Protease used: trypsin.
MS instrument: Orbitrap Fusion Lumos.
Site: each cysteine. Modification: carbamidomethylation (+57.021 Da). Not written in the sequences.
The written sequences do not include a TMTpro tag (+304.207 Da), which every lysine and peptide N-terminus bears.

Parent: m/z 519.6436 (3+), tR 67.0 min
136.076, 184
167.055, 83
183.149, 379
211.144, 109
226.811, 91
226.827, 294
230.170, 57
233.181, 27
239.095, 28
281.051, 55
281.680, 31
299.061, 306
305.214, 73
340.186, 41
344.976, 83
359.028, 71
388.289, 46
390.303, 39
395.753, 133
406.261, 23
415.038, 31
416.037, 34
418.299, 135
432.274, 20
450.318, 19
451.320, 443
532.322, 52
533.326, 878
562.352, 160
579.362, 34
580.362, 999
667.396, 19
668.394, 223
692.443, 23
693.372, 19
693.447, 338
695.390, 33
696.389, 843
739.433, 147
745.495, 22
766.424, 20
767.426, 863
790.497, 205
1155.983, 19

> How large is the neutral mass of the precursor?
The calculation (m/z − 1.00728) × 3 returns 1555.909 Da.

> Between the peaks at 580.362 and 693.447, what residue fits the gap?
They sit 113.085 apart, and that matches leucine or isoleucine (L/I) (residue mass 113.084).

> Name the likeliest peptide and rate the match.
{"LDYAPIEK": "confident"}

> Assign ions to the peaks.
imm Y = 136.08, int. PI-CO = 183.15, int. PI = 211.14, y2-H2O^2 = 281.68, cleaved tag = 305.21, int. PIE = 340.19, a1 = 390.30, y4^2 = 395.75, b1 = 418.30, y1 = 451.32, b2 = 533.33, y2-H2O = 562.35, y2 = 580.36, a3 = 668.39, y3 = 693.45, b3 = 696.39, a4 = 739.43, b4 = 767.43, y4 = 790.50

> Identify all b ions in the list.
b1, b2, b3 and b4.

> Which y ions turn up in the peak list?
y1, y2, y3 and y4.